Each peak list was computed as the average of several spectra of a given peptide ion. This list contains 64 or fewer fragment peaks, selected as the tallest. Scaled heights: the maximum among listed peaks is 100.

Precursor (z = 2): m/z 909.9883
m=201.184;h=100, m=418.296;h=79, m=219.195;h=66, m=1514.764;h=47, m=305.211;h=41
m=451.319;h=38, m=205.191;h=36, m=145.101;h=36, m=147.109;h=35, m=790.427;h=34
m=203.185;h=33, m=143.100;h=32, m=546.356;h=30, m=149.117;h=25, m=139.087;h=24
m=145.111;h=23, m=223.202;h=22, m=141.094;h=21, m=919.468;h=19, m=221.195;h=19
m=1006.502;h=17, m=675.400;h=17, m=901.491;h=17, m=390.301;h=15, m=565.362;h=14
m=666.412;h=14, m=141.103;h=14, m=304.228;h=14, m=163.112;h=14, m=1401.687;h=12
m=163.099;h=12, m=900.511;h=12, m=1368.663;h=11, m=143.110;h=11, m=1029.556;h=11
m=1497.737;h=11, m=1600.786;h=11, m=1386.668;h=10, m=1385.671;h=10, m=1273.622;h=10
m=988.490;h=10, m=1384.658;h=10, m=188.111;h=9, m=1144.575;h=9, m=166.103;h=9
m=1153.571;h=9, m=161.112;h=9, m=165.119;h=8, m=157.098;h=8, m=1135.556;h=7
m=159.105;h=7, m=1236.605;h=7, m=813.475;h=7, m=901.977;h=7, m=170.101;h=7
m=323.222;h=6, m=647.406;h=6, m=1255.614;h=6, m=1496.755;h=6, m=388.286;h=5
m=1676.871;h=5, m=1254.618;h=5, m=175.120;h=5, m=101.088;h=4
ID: (itraq8)-LQEDESFTNK(itraq8)
Conf.: 0.99
Modified residues: an iTRAQ 8-plex tag on the N-terminus and an iTRAQ 8-plex tag on K10
Elemental formula: C65[13C]14H127N19[15N]2O27
Cleavages seen: 9 of 9
Taxon: Escherichia coli
What each peak is: [(305.21, "whole tag"), (390.30, "a1+"), (418.30, "b1+"), (451.32, "y1+"), (546.36, "b2+"), (565.36, "y2+"), (647.41, "a3+"), (666.41, "y3+"), (675.40, "b3+"), (790.43, "b4+"), (813.48, "y4+"), (900.51, "y5+"), (919.47, "b5+"), (988.49, "b6-H2O+"), (1006.50, "b6+"), (1029.56, "y6+"), (1135.56, "b7-H2O+"), (1144.58, "y7+"), (1153.57, "b7+"), (1236.61, "b8-H2O+"), (1254.62, "b8+"), (1255.61, "y8-H2O+"), (1273.62, "y8+"), (1368.66, "b9+"), (1384.66, "y9-NH3+"), (1385.67, "y9-NH3+ isotope"), (1386.67, "y9-NH3+ 2nd isotope"), (1401.69, "y9+")]

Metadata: Sample species: Escherichia coli. Method used for fragmentation: HCD.